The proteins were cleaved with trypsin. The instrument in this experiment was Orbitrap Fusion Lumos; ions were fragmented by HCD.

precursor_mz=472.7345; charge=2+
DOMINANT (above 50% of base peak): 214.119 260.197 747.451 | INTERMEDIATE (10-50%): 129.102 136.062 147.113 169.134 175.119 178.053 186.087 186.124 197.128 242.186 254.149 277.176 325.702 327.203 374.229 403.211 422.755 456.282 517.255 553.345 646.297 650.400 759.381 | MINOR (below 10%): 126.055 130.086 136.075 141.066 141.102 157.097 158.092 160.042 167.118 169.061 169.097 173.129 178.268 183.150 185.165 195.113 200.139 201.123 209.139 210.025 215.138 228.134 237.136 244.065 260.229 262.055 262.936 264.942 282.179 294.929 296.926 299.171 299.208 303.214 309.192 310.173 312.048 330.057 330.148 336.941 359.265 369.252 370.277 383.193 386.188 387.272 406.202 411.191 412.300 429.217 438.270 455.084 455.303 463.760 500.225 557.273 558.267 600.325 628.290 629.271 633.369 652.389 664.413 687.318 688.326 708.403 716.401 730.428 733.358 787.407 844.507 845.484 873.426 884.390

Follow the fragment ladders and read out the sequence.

Since the precursor at m/z 472.7345 has charge 2+, its neutral mass is 943.454 Da.

y ladder (C-terminus first), start = water + proton (19.018):
y1 175.119: +156.101 = R
y3 403.211: +228.092 = a gap that may be D + L/I, or E + V, or M + P, or N + N (this step gives no order)
y4 517.255: +114.044 = N
y5 646.297: +129.042 = E
y6 759.381: +113.084 = L/I
y7 873.426: +114.045 = N
From the last y ion to the whole peptide (MH+): 71.04 = A

Starting from a proton (1.007), the b series reads from the N-terminus:
b2 186.087: +185.080 = a gap that may be A + N, or G + Q (this step gives no order)
b3 299.171: +113.084 = L/I

Combined: ANLEN<228.092>R. These steps give only the mass of each gap. Any L could be I.

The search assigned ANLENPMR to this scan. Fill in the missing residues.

The gap of 228.092 is PM, calculated 228.093.
Its calculated mass is 943.455 Da, and the precursor gives 943.454.

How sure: 0.99
Assigned peaks: 158.092: a2 | 169.061: b2-NH3 | 175.119: y1 | 186.087: b2 | 299.171: b3 | 386.188: y3-NH3 | 403.211: y3 | 411.191: b4-NH3 | 500.225: y4-NH3 | 517.255: y4 | 628.290: y5-H2O | 629.271: y5-NH3 | 646.297: y5 | 759.381: y6 | 873.426: y7